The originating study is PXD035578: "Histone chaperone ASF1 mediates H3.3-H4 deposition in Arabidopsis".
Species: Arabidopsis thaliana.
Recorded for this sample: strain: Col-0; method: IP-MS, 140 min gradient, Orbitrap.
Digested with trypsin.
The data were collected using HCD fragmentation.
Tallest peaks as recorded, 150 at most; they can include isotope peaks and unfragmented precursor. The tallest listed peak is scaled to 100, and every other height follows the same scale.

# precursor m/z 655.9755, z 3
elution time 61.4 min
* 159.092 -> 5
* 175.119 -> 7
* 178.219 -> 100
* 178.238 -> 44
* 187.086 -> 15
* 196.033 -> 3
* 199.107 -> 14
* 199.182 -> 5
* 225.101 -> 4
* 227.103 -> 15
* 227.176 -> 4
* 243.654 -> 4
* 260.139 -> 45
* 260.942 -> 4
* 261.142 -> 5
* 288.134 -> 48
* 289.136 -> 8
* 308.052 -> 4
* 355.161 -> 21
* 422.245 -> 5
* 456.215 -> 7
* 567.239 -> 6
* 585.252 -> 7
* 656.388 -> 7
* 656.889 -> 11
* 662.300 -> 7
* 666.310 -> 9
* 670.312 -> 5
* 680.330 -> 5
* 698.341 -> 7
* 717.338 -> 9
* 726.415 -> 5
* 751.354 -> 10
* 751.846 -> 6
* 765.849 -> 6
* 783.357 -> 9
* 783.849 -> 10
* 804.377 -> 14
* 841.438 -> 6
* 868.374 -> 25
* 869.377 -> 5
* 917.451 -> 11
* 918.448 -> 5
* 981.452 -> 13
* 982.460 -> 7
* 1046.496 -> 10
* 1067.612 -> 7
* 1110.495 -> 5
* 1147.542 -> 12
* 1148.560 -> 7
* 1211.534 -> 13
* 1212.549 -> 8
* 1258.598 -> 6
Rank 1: TWLPEQTEISDEDM(ox)KK, 99%
Error: +0.5 ppm; Share of listed intensity explained: 49%; Bond coverage: 9 of 15; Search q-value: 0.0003; Precursor neutral mass: 1964.905 Da
Annotation: 159.092 (immonium W), 260.139 (a2), 261.142 (a2 isotope), 288.134 (b2), 289.136 (b2 isotope), 355.161 (int PEQ), 422.245 (y3), 585.252 (int PEQTE), 666.310 (y5), 670.312 (y11^2+), 698.341 (int PEQTEI), 717.338 (y6-64), 751.354 (y13-64^2+), 783.357 (y13^2+), 804.377 (y7-64), 868.374 (y7), 869.377 (y7 isotope), 917.451 (y8-64), 918.448 (y8-64 isotope), 981.452 (y8), 982.460 (y8 isotope), 1046.496 (y9-64), 1110.495 (y9), 1147.542 (y10-64), 1211.534 (y10)